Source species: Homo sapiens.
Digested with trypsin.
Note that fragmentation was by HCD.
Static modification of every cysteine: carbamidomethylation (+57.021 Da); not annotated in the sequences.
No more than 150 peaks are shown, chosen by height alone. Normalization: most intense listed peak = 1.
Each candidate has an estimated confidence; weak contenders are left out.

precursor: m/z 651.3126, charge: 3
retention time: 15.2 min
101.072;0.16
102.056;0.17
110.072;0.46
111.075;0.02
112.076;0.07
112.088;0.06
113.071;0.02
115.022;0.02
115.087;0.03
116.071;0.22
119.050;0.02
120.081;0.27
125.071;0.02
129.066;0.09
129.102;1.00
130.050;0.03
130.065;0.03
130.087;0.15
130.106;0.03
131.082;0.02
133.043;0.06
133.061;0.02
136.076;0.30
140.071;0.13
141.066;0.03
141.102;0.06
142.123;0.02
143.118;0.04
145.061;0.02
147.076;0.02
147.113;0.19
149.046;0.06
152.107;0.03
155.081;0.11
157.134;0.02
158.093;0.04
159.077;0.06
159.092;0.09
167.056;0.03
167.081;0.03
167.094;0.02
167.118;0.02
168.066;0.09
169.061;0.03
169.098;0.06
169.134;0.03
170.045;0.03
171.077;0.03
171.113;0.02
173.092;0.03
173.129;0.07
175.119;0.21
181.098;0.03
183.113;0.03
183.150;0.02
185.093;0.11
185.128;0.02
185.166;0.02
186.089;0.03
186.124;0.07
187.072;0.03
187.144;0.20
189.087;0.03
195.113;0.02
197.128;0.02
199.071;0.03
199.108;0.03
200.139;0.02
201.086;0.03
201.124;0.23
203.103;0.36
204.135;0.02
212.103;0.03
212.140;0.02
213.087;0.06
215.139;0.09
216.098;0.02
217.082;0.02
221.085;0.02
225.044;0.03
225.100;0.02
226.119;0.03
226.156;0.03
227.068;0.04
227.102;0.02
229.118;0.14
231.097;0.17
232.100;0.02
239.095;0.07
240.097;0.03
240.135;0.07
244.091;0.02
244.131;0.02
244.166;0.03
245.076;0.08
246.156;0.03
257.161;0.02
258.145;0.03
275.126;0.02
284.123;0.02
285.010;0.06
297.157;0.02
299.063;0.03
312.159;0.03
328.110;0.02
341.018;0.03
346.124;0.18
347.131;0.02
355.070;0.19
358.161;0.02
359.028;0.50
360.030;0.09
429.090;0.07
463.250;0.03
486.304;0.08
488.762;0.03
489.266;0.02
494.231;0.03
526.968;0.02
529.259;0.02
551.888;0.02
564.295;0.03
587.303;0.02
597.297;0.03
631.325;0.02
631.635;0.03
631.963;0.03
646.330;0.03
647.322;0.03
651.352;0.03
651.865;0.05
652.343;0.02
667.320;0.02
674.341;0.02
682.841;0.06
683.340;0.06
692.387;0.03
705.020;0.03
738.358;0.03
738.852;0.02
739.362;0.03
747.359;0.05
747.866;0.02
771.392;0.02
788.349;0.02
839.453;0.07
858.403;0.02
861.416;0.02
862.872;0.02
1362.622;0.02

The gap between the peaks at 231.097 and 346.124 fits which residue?
The step is 115.027; aspartate (D) has residue mass 115.027 and matches it.

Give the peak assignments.
y1 at 147.113, y4 at 463.250, y5 at 564.295, y6 at 692.387, y7 at 839.453, y8(2+) at 488.762, y11(2+) at 647.322, y12(2+) at 682.841, y13(2+) at 747.359, y15(2+) at 861.416, b2 at 231.097, b3 at 346.124, y1-18 at 129.102, y1-17 at 130.087, y2-18 at 257.161, y2-17 at 258.145, y3-17(2+) at 173.092, y12-17(2+) at 674.341, y13-18(2+) at 738.358, b2-18 at 213.087, b3-18 at 328.110, a2 at 203.103, int EDL at 358.161, Q immonium at 101.072, E immonium at 102.056, H immonium at 110.072, F immonium at 120.081, H immonium 13C at 111.075, b2 13C at 232.100, b3 13C at 347.131, y8(2+) 13C at 489.266, y12(2+) 13C at 683.340, y13(2+) 13C at 747.866

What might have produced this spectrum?
1. TEDLEATSEHFKTTSQK (very strong, 99%)